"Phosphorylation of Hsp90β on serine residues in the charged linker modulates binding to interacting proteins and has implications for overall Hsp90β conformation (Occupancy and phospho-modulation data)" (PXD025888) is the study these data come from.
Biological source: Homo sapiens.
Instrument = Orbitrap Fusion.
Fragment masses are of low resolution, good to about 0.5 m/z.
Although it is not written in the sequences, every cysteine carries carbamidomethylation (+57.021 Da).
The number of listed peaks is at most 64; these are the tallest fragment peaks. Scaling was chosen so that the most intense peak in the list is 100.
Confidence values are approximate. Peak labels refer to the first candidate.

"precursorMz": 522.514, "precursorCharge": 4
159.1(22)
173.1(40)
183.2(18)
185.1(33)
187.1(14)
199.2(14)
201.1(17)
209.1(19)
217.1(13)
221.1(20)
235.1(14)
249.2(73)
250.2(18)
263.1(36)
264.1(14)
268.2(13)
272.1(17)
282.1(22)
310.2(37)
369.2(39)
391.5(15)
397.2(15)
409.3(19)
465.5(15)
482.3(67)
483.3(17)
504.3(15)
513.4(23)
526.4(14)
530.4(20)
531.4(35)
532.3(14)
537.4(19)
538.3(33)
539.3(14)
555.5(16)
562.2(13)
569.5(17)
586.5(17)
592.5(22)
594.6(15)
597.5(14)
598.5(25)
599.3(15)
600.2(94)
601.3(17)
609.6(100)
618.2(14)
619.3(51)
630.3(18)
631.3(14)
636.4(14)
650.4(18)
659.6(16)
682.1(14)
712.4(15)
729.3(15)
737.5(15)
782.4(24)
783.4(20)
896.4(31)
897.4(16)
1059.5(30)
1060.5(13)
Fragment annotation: 185.1 = y1 +R(+10.01), 282.1 = y2 +P, 369.2 = y3 +S, 482.3 = y4 +L, 619.3 = y5 +H, 310.2 = y5^2, 782.4 = y6 +Y, 896.4 = y7 +N, 1059.5 = y8 +Y, 530.4 = y8^2, 538.3 = y13^3, 465.5 = b8^2, 249.2 = a2, 483.3 = y4 13C, 897.4 = y7 13C, 1060.5 = y8 13C
Peptide call: YLQAHTQSVYNYHLSPR(+10.01), 0.99
Molecular formula: C88[13C]6H137N23[15N]4O27 | Calculated monoisotopic mass: 2086.0260 Da | Explained intensity: 34% | Cleavages seen: 10 of 16 | Organism: Homo sapiens | Residues the ladder does not order: Y1-A4, H5-S8